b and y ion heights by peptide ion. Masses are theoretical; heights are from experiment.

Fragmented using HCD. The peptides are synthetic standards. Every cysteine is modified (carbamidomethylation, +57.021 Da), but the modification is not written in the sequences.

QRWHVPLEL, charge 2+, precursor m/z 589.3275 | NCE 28
<pre>
132.102;14 "y1"
304.656;6 "b4(2+)"
354.190;11 "b5(2+)"
402.717;10 "b6(2+)"
459.259;23 "b7(2+)"
471.281;47 "y4"
523.780;38 "b8(2+)"
608.305;21 "b4"
707.374;100 "b5"
917.510;9 "b7"
</pre>

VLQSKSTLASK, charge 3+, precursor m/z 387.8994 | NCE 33
<pre>
147.113;100 "y1"
213.160;17 "b2"
234.145;87 "y2"
305.182;44 "y3"
418.266;19 "y4"
475.269;8 "y9(2+)"
519.314;19 "y5"
531.811;12 "y10(2+)"
606.346;52 "y6"
734.441;22 "y7"
821.473;61 "y8"
</pre>

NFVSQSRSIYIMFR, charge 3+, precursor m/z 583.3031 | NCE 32
<pre>
175.119;22 "y1"
262.119;14 "b2"
361.187;7 "b3"
453.228;8 "y3"
586.816;7 "y9(2+)"
650.845;9 "y10(2+)"
694.361;80 "y11(2+)"
729.375;12 "y5"
743.895;100 "y12(2+)"
817.430;14 "y13(2+)"
</pre>

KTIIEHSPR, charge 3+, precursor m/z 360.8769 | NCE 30
<pre>
175.119;45 "y1"
248.635;45 "y4(2+)"
272.172;45 "y2"
313.156;17 "y5(2+)"
359.204;88 "y3"
369.698;45 "y6(2+)"
426.240;19 "y7(2+)"
476.764;20 "y8(2+)"
496.263;74 "y4"
625.305;87 "y5"
738.389;100 "y6"
851.473;3 "y7"
</pre>

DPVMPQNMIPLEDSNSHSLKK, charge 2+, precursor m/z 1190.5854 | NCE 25
<pre>
312.155;26 "b3"
443.196;11 "b4"
913.391;11 "b8"
969.491;90 "y17(2+)"
1026.475;22 "b9"
1035.011;39 "y18(2+)"
1084.546;8 "y19(2+)"
1117.533;10 "b20(2+)"
1133.072;100 "y20(2+)"
1354.696;71 "y12"
1467.780;11 "y13"
1712.864;6 "y15"
1937.975;28 "y17"
</pre>

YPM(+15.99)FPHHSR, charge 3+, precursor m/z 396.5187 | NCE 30
<pre>
175.119;23 "y1"
200.109;28 "y3(2+)"
261.123;2 "b2"
262.151;21 "y2"
268.638;22 "y4(2+)"
317.164;39 "y5(2+)"
390.699;20 "y6(2+)"
399.210;42 "y3"
464.216;22 "y7(2+)"
512.743;45 "y8(2+)"
536.269;19 "y4"
633.322;100 "y5"
780.390;42 "y6"
927.425;5 "y7"
</pre>

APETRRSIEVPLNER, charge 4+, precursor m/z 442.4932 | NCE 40
<pre>
169.097;1 "b2"
175.119;13 "y1"
298.140;1 "b3"
304.162;4 "y2"
314.674;3 "y5(2+)"
347.521;1 "b9(3+)"
356.198;2 "b6(2+)"
399.714;4 "b7(2+)"
418.204;29 "y3"
456.257;5 "b8(2+)"
490.611;1 "y12(3+)"
520.778;100 "b9(2+)"
531.289;14 "y4"
533.625;1 "y13(3+)"
555.289;1 "b5"
565.976;1 "y14(3+)"
570.312;13 "b10(2+)"
618.838;1 "b11(2+)"
628.341;9 "y5"
675.380;1 "b12(2+)"
711.390;1 "b6"
727.410;1 "y6"
856.452;1 "y7"
911.506;1 "b8"
1040.548;1 "b9"
</pre>

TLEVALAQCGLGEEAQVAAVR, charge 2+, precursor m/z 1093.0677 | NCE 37
<pre>
175.119;80 "y1"
215.139;95 "b2"
274.187;19 "y2"
344.182;98 "b3"
345.224;24 "y3"
416.262;55 "y4"
443.250;27 "b4"
514.287;38 "b5"
515.330;24 "y5"
627.371;14 "b6"
643.389;10 "y6"
698.408;8 "b7"
714.426;56 "y7"
843.468;43 "y8"
972.511;18 "y9"
1029.532;99 "y10"
1142.616;19 "y11"
1199.638;78 "y12"
1342.667;9 "b13"
1359.669;90 "y13"
1487.727;59 "y14"
1558.764;100 "y15"
1671.848;36 "y16"
1742.885;24 "y17"
1841.954;7 "y18"
</pre>

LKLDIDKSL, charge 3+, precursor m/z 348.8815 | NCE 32
<pre>
132.102;62 "y1"
219.134;48 "y2"
235.652;30 "b4(2+)"
242.186;100 "b2"
347.229;54 "y3"
355.270;34 "b3"
462.256;94 "y4"
466.277;8 "y8(2+)"
470.297;87 "b4"
575.340;11 "y5"
583.381;6 "b5"
690.367;21 "y6"
803.451;7 "y7"
</pre>

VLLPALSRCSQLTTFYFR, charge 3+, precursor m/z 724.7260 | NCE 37
<pre>
175.119;19 "y1"
213.160;47 "b2"
632.319;4 "y4"
733.367;5 "y5"
834.414;10 "y6"
839.922;15 "y13(2+)"
875.441;22 "y14(2+)"
923.967;100 "y15(2+)"
947.499;3 "y7"
980.509;16 "y16(2+)"
1037.051;3 "y17(2+)"
1322.620;3 "y10"
</pre>

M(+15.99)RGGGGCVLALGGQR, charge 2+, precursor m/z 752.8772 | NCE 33
<pre>
175.119;79 "y1"
417.220;42 "y4"
530.305;20 "y5"
601.342;31 "y6"
679.359;61 "y14(2+)"
714.426;38 "y7"
813.494;17 "y8"
975.450;18 "b10"
1030.546;21 "y10"
1201.611;100 "y13"
</pre>

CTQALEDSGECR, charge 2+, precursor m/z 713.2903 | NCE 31
<pre>
175.119;6 "y1"
262.086;33 "b2"
335.150;12 "y2"
390.144;37 "b3"
461.181;43 "b4"
608.246;58 "y5"
723.273;52 "y6"
852.315;94 "y7"
965.399;100 "y8"
1036.436;94 "y9"
1164.495;38 "y10"
</pre>

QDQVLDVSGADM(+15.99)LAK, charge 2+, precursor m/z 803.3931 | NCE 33
<pre>
147.113;11 "y1"
218.150;13 "y2"
244.093;55 "b2"
331.234;9 "y3"
372.151;100 "b3"
471.220;31 "b4"
478.269;20 "y4"
568.287;2 "y11(2+)"
584.304;5 "b5"
593.296;11 "y5"
664.333;7 "y6"
699.331;7 "b6"
721.355;29 "y7"
798.399;2 "b7"
808.387;67 "y8"
885.431;1 "b8"
907.455;32 "y9"
942.453;1 "b9"
1022.482;55 "y10"
1135.566;55 "y11"
1234.635;12 "y12"
1275.552;1 "b12"
1362.693;3 "y13"
1477.720;2 "y14"
</pre>

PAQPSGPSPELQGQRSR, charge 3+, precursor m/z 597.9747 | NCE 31
<pre>
169.097;8 "b2"
175.119;2 "y1"
297.156;23 "b3"
535.789;5 "y9(2+)"
579.305;2 "y10(2+)"
627.831;8 "y11(2+)"
656.342;5 "y12(2+)"
699.858;7 "y13(2+)"
748.384;100 "y14(2+)"
812.414;4 "y15(2+)"
847.932;7 "y16(2+)"
</pre>